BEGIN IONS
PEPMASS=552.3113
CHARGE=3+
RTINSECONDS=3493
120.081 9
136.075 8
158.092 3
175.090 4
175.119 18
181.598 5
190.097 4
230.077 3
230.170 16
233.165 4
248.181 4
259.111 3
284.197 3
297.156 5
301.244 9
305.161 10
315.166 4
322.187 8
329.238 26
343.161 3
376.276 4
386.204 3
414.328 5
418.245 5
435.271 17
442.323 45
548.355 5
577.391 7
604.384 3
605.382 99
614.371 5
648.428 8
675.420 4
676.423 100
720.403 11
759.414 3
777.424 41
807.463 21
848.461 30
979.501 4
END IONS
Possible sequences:
- (tmt)-VIYAMAGDGLLFR - high
PTMs: a TMT 6/10/11-plex tag on the N-terminus; Elemental formula: C74[13C]4H124N17[15N]O19S; Theoretical neutral mass: 1653.9115 Da; Precursor mass error: +0.3 ppm; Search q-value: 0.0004; From protein: Solute carrier family 7, member 14 (Slc7a14, D3ZSU3); Species: Rattus norvegicus; Stretches of unproven order: D8-G9
Fragment ions: [(175.119, "y1"), (322.187, "y2"), (435.271, "y3"), (548.355, "y4"), (720.403, "y6"), (777.424, "y7"), (848.461, "y8"), (979.501, "y9"), (329.238, "b1"), (442.323, "b2"), (605.382, "b3"), (676.423, "b4"), (807.463, "b5"), (158.092, "y1-17"), (305.161, "y2-17"), (418.245, "y3-17"), (759.414, "y7-18"), (301.244, "a1"), (414.328, "a2"), (577.391, "a3"), (648.428, "a4"), (230.077, "internal-GDG"), (284.197, "internal-GLL"), (343.161, "internal-GDGL"), (120.081, "immonium F"), (136.075, "immonium Y"), (230.170, "cleaved tag")]

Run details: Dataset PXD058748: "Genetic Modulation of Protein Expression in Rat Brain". Species of origin: Rattus norvegicus. Sample details: material: whole brain. The protease used was trypsin. The instrument in this experiment was Orbitrap Fusion; ions were fragmented by HCD.